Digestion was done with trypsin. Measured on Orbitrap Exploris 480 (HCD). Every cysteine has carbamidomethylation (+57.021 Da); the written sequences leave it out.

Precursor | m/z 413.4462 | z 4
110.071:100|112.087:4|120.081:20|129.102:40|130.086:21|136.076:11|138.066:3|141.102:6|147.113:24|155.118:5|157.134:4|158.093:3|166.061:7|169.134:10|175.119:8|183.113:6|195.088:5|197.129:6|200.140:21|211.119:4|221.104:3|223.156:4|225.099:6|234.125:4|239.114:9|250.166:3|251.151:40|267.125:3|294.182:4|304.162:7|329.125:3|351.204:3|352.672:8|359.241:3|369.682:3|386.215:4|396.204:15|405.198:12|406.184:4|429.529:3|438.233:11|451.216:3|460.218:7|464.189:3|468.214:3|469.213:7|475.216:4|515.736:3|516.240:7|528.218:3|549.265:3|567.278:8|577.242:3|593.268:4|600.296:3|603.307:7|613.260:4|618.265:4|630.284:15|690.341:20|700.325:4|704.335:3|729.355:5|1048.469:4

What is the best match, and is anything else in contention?
NIHTHEGGTHESGFK
Probability correct: 99%

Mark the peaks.
| m/z | ion |
|---|---|
| 110.071 | imm H |
| 120.081 | imm F |
| 129.102 | y1-H2O |
| 130.086 | y1-NH3 |
| 147.113 | y1 |
| 200.140 | a2 |
| 211.119 | internal-HT-CO |
| 221.104 | internal-HT-H2O |
| 223.156 | internal-IH-CO |
| 239.114 | internal-HT |
| 251.151 | internal-IH |
| 294.182 | y2 |
| 351.204 | y3 |
| 352.672 | y6 2+ |
| 429.529 | y12 3+ |
| 438.233 | y4 |
| 451.216 | y9-H2O 2+ |
| 460.218 | y9 2+ |
| 475.216 | y13 3+ |
| 515.736 | y10-H2O 2+ |
| 549.265 | y5-H2O |
| 567.278 | y5 |
| 593.268 | y11 2+ |
| 603.307 | b5 |
| 704.335 | y6 |
| 1048.469 | y10 |

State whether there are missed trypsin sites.
Count: 0.